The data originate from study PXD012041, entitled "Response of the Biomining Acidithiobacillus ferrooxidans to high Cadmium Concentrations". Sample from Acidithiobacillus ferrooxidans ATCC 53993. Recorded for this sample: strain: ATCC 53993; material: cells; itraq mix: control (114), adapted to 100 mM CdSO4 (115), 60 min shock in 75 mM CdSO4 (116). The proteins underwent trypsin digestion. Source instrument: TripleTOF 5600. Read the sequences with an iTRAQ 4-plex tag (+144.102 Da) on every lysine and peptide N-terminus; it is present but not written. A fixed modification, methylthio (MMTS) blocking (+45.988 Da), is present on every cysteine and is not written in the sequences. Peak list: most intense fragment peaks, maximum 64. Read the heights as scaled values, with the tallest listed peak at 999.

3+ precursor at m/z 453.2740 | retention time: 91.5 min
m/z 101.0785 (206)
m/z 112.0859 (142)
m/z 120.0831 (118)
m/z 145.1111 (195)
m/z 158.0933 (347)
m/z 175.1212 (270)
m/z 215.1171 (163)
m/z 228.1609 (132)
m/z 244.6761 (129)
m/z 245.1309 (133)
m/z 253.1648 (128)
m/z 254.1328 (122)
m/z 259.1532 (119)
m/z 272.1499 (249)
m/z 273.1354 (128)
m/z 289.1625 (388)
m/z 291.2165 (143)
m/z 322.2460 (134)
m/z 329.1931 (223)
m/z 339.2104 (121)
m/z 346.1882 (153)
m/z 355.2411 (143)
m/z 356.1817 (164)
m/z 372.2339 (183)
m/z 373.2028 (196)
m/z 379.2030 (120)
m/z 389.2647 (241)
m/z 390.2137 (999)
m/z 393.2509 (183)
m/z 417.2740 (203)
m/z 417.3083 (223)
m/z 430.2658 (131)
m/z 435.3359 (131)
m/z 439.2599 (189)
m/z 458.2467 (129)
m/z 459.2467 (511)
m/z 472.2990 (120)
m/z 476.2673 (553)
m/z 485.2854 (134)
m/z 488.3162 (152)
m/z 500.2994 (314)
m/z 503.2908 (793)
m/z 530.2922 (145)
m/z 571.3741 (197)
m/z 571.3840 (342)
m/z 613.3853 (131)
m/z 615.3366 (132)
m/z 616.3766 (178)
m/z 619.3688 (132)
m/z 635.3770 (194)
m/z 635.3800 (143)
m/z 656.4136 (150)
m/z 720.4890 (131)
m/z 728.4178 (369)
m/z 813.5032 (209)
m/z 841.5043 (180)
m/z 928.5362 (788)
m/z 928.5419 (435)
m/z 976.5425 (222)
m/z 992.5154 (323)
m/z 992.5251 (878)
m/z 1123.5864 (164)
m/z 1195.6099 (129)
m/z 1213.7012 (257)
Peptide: NLQILRPFGR
Posterior probability: 0.99
Molecular formula: C59[13C]3H104N19[15N]O14
Theoretical neutral mass: 1356.8112 Da
Intensity explained: 26%
Bonds covered: 7 of 9
Protein's organism: Acidithiobacillus ferrooxidans
Order not fixed by the main ion series: L5-R6, F8-G9
Marked peaks: F immonium = 120.0831, whole tag = 145.1111, y1-NH3 = 158.0933, y1 = 175.1212, y2-NH3 = 215.1171, b1 = 259.1532, b2 = 372.2339, y3 = 379.2030, y4-NH3 = 459.2467, a3 = 472.2990, y4 = 476.2673, y8-NH3^2 = 485.2854, b3 = 500.2994, b4 = 613.3853, y5-NH3 = 615.3366, y6-NH3 = 728.4178, y7-NH3 = 841.5043